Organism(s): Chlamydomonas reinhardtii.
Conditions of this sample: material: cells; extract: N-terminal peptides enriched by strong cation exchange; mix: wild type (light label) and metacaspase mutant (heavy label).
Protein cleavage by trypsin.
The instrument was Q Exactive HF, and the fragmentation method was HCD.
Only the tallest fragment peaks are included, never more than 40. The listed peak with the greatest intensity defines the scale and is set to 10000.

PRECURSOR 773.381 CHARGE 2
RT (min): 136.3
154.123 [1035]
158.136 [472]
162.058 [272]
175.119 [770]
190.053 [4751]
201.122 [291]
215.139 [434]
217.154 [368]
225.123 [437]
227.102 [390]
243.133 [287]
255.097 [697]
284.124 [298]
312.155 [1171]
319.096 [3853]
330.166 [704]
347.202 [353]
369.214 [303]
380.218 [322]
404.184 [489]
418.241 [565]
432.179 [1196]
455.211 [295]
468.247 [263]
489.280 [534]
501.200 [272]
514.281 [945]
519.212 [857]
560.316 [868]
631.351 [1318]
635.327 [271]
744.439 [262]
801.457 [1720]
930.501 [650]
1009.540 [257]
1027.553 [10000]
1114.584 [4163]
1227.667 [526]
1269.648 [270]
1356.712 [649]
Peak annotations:
y1 175.119
y3 347.202
y4 418.241
y5 489.280
y6 560.316
y7 631.351
y8 744.439
y9 801.457
y10 930.501
y11 1027.553
y11^2+ 514.281
y12 1114.584
y13 1227.667
y14 1356.712
b1 190.053
b2 319.096
b3 432.179
b4 519.212
y11-H2O 1009.540
b2-CH4SO 255.097
b4-CH4SO 455.211
b4-H2O 501.200
a1 162.058
a3 404.184
int. LS 201.122
int. EL-CO 215.139
int. EL-H2O 225.123
int. PE 227.102
int. EL 243.133
int. PEG 284.124
int. ELS-H2O 312.155
int. ELS 330.166
int. PEGLA 468.247
Assignment: (+42.01)-M(+15.99)ELSPEGLAAAAATR (confident)
Monoisotopic mass: 1544.7505 Da
Explained intensity: 93%
Cleavages seen: 13 of 14
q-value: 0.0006
Protein match: Uncharacterized protein (CHLRE_06g289950v5, A0A2K3DQ74)
Protein positions: 1-15
Species: Chlamydomonas reinhardtii
Observed mass: 1544.747 Da
Order not shown by the fragments: A13-T14